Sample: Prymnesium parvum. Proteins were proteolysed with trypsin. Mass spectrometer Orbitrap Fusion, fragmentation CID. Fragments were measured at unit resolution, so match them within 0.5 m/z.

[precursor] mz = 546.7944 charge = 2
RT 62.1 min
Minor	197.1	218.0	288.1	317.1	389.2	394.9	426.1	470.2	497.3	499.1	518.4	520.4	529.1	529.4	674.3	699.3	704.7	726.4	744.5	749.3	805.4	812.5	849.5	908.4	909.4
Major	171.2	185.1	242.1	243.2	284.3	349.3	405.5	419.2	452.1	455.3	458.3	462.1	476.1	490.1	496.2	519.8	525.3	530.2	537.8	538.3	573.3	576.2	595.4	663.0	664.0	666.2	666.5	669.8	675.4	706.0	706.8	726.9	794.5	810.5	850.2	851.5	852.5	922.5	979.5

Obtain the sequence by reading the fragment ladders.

Since the precursor at m/z 546.7944 has charge 2+, its neutral mass is 1091.574 Da.

We read the y series from the C-terminus, starting from water plus a proton (19.018):
y 349.3: +330.3 = an unread stretch
y 496.2: +146.9 = F
y 595.4: +99.2 = V
y 666.5: +71.1 = A
y 794.5: +128.0 = K/Q
y 851.5: +57.0 = G
y 922.5: +71.0 = A
y 979.5: +57.0 = G
Remaining mass between the last y ion and MH+: 113.1 = L/I

Start at 1.007 (a proton) and follow the b series from the N-terminus:
b2 171.2: +170.2 = tentatively A + V, or G + L/I, order unknown
b3 242.1: +70.9 = A
b 744.5: +502.4 = an unread stretch
Remaining mass between the last b ion and MH+ - H2O: 330.1 = an unread stretch

From these steps alone: LGAG(K/Q)AVF<330.3>. Read L as L or I.

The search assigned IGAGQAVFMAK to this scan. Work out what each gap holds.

The gap of 330.3 is MAK, calculated 330.173.
Its calculated mass is 1091.580 Da, and the precursor gives 1091.574.

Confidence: almost certain
Interpreted peaks: [(349.3, "y3"), (496.2, "y4"), (595.4, "y5"), (666.5, "y6"), (794.5, "y7"), (851.5, "y8"), (922.5, "y9"), (979.5, "y10"), (171.2, "b2"), (242.1, "b3"), (744.5, "b8"), (726.4, "b8-H2O"), (537.8, "prec-H2O++"), (497.3, "y4 isotope"), (852.5, "y8 isotope")]